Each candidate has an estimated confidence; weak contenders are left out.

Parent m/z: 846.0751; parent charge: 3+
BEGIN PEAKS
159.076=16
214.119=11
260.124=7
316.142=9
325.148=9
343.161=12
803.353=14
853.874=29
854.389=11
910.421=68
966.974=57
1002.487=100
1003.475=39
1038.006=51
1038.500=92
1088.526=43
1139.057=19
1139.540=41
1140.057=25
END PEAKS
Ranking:
- TGTTTAAILTRPGGGETGESTRESAD (0.90)
Modifications: none
Molecular formula: C101H170N32O44
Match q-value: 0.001
Precursor neutral mass: 2535.203 Da
Stretches of unproven order: T1-G2, R11-D26
Ion assignments:
mz,ion
803.353,y16(2+)
853.874,y17(2+)
910.421,y18(2+)
966.974,y19(2+)
1002.487,y20(2+)
1038.006,y21(2+)
1088.526,y22(2+)
1139.057,y23(2+)
159.076,b2
260.124,b3
343.161,b4-H2O
1038.500,y21(2+)+i

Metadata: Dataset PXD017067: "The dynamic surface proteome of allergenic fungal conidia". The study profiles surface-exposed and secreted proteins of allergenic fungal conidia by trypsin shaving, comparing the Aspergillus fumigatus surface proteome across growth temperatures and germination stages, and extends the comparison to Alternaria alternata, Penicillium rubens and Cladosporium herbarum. Digestion: trypsin. Instrument used: Q Exactive.